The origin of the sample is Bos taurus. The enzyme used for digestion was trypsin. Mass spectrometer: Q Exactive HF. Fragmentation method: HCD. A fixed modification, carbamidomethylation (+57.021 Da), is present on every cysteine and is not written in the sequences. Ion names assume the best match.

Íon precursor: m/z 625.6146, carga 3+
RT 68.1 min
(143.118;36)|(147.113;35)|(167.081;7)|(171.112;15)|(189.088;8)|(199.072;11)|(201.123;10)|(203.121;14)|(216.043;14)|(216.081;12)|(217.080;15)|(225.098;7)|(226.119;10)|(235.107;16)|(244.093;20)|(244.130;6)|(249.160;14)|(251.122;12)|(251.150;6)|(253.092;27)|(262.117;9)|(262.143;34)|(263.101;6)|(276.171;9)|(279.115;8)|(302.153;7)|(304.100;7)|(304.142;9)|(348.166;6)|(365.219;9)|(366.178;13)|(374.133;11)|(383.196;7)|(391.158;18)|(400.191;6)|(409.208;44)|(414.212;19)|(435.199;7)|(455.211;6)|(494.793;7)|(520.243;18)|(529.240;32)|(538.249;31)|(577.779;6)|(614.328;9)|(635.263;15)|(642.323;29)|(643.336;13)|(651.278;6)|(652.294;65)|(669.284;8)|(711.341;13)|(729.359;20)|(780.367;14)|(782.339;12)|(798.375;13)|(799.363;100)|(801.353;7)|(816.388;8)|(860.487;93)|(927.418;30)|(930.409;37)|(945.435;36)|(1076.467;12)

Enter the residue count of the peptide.
The peptide has 15 residues.

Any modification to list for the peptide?
No, none to report.

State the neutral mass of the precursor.
Neutral mass: 1873.822 Da; formula: (m/z − 1.00728) × 3.

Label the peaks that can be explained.
y1 (147.11), int. SE-28 (189.09), int. SE-18 (199.07), int. LS (201.12), int. SE (217.08), int. HD-28 (225.10), int. FD-28 (235.11), int. NE (244.09), y2-18 (244.13), a2 (249.16), int. MF-28 (251.12), int. IH (251.15), int. HD (253.09), int. FN (262.12), y2 (262.14), int. FD (263.10), int. MF (279.12), int. IHD (366.18), int. FNE (391.16), y6^2+ (400.19), y3 (409.21), b3 (414.21), y4-18 (520.24), b4 (529.24), y4 (538.25), a5 (614.33), y5-17 (635.26), b5 (642.32), y5 (652.29), b11^2+ (669.28), b6-18 (711.34), b6 (729.36), y6-17 (782.34), b7-18 (798.38), y6 (799.36), b7 (816.39), b8-18 (927.42), y7 (930.41), b8 (945.44), b9 (1076.47)

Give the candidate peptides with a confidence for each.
{"YIHDLSSEMFNEFDK": 0.99}

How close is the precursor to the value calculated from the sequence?
m/z calculated: 625.6137. Resulting error: +1.4 ppm.

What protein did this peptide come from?
Prolactin (PRL, P01239), residues 58 to 72; the same sequence is also encoded elsewhere (other genes: 1).